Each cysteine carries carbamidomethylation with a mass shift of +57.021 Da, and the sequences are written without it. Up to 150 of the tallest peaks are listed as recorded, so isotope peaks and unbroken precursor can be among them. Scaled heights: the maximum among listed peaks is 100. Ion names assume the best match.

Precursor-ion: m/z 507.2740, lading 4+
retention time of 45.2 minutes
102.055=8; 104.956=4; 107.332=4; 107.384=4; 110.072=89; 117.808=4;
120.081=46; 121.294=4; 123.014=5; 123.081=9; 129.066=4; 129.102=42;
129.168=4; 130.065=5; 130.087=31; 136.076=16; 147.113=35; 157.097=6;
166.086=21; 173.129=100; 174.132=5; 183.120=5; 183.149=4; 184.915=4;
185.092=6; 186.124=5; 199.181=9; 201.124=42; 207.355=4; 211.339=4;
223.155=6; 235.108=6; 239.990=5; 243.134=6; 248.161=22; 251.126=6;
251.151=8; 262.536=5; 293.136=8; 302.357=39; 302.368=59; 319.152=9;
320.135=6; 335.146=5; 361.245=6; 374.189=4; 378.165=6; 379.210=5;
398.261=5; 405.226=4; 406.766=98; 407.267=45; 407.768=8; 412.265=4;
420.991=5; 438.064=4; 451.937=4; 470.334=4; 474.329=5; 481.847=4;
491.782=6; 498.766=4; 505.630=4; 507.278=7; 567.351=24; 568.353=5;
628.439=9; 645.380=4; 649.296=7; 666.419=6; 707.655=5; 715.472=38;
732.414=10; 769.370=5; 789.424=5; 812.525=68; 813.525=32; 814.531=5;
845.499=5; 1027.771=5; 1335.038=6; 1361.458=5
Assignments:
102.055	imm. E
110.072	imm. H
129.102	y(1)-H2O
130.087	y(1)-NH3
147.113	y(1)
248.161	y(2)
319.152	b(3)-H2O
320.135	b(3)-NH3
361.245	y(3)
379.210	internal AGHL
474.329	y(4)
491.782	y(8)++
507.278	precursor++++
649.296	b(6)-NH3
732.414	y(6)
845.499	y(7)
Peptide: QAHLTDAGHLHIEELLTK (0.90)
PTMs: none
Formula: C89H144N26O28
Calculated mass: 2025.0643 Da
Backbone bonds with an ion: 7 of 17
Precursor neutral mass: 2025.067 Da

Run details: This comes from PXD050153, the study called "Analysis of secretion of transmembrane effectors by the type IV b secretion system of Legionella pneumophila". Source organism: Legionella pneumophila. Protease for the digest: trypsin. Mass spectrometer: Q Exactive. Fragmentation method: HCD.